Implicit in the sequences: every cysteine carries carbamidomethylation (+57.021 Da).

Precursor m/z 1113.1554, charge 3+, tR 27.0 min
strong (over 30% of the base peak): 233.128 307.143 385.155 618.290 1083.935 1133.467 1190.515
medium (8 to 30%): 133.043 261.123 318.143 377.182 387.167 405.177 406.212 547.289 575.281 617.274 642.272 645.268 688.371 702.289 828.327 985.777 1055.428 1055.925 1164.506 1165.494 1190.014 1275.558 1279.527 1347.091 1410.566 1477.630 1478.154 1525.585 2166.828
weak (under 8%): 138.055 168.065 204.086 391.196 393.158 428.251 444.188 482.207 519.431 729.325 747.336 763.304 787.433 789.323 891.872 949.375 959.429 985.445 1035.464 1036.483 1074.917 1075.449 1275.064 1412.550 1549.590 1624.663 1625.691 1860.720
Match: (pyro)-QICPYGSGIIVGPDDSAVDMDECKEPDVCK (prob. 99%)
Modifications: cyclisation to pyroglutamate on the N-terminus; Formula: C139H217N35O52S4; Calculated monoisotopic mass: 3336.4295 Da; Error: +4.5 ppm; Intensity explained: 73%; Cleavages seen: 22 of 29; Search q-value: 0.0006; Protein: Fibrillin-1 (FBN1, P35555); Position in protein: 2109-2138; Organism: Homo sapiens; Residues whose order the peaks leave open: Q1-C3, G8-I9, P13-D14, S16-A17, C23-K24, C29-K30
Annotated peaks: 133.043 imm. C(cam) | 261.123 y4(2+) | 307.143 y2 | 318.143 int PYG | 385.155 b3 | 405.177 int PYGS | 406.212 y3 | 482.207 b4 | 575.281 int PYGSGI | 617.274 a5 | 618.290 y5 | 645.268 b5 | 702.289 b6 | 729.325 y6-H2O | 747.336 y6 | 763.304 y12(2+) | 789.323 b7 | 828.327 b8-H2O | 891.872 y15(2+) | 949.375 y16(2+) | 959.429 b9 | 1035.464 y8 | 1055.428 y18(2+) | 1055.925 y18(2+)+i | 1074.917 y19-H2O(2+) | 1083.935 y19(2+) | 1133.467 y20(2+) | 1164.506 y9 | 1190.014 y21(2+) | 1190.515 y21(2+)+i | 1275.064 y23(2+) | 1279.527 y10 | 1347.091 y25(2+) | 1410.566 y11 | 1525.585 y12 | 1624.663 y13

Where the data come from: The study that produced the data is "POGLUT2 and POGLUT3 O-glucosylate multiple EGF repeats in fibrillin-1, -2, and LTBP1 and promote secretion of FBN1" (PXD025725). Taxon: Homo sapiens. Recorded for this sample: strain: HEK293T; material: recombinant protein purified from conditioned medium; genotype: POGLUT2 and POGLUT3 double knockout; protein: FBN1 C-terminal fragment. The enzyme used for digestion was trypsin. Recorded with HCD fragmentation (instrument: Q Exactive).